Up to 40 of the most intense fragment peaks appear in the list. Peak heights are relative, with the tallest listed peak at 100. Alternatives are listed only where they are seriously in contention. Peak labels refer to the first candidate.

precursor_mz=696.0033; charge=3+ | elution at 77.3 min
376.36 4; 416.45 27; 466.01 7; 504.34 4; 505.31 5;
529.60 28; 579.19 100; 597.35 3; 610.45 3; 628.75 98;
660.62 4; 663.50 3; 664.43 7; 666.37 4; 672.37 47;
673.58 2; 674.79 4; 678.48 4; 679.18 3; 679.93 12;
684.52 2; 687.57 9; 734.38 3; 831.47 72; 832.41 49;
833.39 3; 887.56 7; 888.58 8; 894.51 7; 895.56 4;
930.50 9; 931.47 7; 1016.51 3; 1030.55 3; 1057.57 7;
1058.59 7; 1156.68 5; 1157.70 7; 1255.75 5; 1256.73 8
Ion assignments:
ion	m/z
y4	504.34
y6 +DD	734.38
y7 +P	831.47
y7(2+)	416.45
y8 +V	930.50
y8(2+)	466.01
b6	894.51
b7 +Y	1057.57
b7(2+)	529.60
b8 +V	1156.68
b8(2+)	579.19
b9 +V	1255.75
b9(2+)	628.75
y7 iso1	832.41
b6 iso1	895.56
Interpretation: [TMT6plex]-GYSDEIYVVPDDSQNR, probability 90%
Elemental formula: C87[13C]4H137N22[15N]O33
Monoisotopic mass: 2084.9854 Da
Precursor mass error: +1.3 ppm
Explained intensity: 72%
Bond coverage: 6 of 15
Organism: Homo sapiens

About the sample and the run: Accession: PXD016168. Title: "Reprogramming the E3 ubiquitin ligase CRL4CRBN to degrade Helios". The sample comes from Homo sapiens. Protease for the digest: trypsin. Recorded with CID fragmentation (instrument: Orbitrap Fusion Lumos). The fragment scans are low resolution (about ±0.5 m/z).